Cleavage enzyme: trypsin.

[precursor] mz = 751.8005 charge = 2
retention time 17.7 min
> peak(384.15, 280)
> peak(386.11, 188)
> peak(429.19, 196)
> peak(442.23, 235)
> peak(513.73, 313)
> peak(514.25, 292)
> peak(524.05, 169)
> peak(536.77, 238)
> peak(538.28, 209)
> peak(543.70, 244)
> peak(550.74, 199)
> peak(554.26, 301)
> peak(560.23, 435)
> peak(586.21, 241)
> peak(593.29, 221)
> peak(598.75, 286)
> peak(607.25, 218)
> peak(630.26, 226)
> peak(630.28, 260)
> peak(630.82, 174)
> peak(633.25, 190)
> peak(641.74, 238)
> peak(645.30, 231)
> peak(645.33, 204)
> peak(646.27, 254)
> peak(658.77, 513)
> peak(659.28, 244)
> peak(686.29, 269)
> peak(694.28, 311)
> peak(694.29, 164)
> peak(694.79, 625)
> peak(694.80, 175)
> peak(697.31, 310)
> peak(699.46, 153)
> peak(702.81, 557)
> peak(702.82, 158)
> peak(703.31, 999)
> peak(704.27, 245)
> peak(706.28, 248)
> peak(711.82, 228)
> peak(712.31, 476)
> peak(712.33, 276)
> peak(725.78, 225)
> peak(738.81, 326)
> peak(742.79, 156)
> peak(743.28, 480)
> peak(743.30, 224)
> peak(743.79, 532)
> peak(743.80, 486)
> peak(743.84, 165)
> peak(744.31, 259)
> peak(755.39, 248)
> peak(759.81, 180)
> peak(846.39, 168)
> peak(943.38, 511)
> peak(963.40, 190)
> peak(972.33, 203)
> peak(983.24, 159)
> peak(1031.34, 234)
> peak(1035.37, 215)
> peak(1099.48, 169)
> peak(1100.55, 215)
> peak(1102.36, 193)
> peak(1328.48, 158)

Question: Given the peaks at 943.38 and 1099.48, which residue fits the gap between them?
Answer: A gap of 156.10 fits arginine (R), residue mass 156.10.

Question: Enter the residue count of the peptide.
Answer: 12 amino acid residues.

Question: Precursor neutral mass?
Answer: The value is 1501.586 Da, the product of (m/z − 1.00728) and 2.

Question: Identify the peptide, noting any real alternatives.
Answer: DAGC[Carbamidomethyl]RPY[Phospho]MAPER, 0.99

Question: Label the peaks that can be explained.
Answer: 702.81 = precursor-H3PO4++, 743.79 = precursor-NH3++ 13C, 658.77 = y10++, 943.38 = y7+, 743.28 = precursor-NH3++, 560.23 = b5+, 694.28 = y11++, 1031.34 = b8+, 630.26 = y9++, 1102.36 = b9+, 386.11 = b4-H2O+, 1099.48 = y8+, 1328.48 = b11+, 742.79 = precursor-H2O++

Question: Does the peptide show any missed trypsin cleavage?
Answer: There are none.

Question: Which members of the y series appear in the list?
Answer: y7, y8, y9, y10 and y11.

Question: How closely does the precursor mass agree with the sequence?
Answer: Taking 751.7994 as the calculated m/z, the error equals +1.4 ppm.